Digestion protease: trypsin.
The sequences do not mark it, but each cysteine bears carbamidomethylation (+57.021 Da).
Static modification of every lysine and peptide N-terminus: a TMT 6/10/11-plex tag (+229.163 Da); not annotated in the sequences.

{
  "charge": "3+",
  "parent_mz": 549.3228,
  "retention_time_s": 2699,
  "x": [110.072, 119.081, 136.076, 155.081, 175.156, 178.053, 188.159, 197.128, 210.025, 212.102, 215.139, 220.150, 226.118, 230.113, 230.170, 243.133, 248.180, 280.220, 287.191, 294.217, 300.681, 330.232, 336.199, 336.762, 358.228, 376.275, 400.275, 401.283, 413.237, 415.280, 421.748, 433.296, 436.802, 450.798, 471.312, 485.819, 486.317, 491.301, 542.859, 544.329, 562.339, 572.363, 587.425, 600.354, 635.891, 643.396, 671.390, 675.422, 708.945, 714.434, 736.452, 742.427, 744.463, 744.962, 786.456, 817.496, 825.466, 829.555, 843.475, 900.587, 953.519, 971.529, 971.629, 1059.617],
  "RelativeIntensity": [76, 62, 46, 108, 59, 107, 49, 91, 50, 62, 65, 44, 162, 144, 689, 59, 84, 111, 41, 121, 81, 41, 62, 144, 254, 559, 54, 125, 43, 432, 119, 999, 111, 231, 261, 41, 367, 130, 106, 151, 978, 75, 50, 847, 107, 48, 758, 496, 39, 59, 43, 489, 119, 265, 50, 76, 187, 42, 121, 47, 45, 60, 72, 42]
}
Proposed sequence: QLEAATQLEGK
Certainty: very high, 99%
PTMs: only the fixed ones
Molecular formula: C66[13C]8H126N16[15N]2O23
Error: +0.8 ppm
Cleavages seen: 10 of 10
Order not fixed by the main ion series: none
Peaks accounted for: 433.296: y2 | 562.339: y3 | 600.354: b3 | 671.390: b4 | 230.170: tag ion | 376.275: y1 | 675.422: y4 | 742.427: b5 | 471.312: b2 | 358.228: b1 | 825.466: b6-H2O | 544.329: y3-H2O | 230.113: internal TQ | 843.475: b6 | 572.363: a3 | 215.139: internal LE-CO | 212.102: internal TQ-H2O | 971.529: b7 | 243.133: internal LE | 714.434: a5 | 786.456: y5-NH3 | 643.396: a4 | 953.519: b7-H2O | 330.232: a1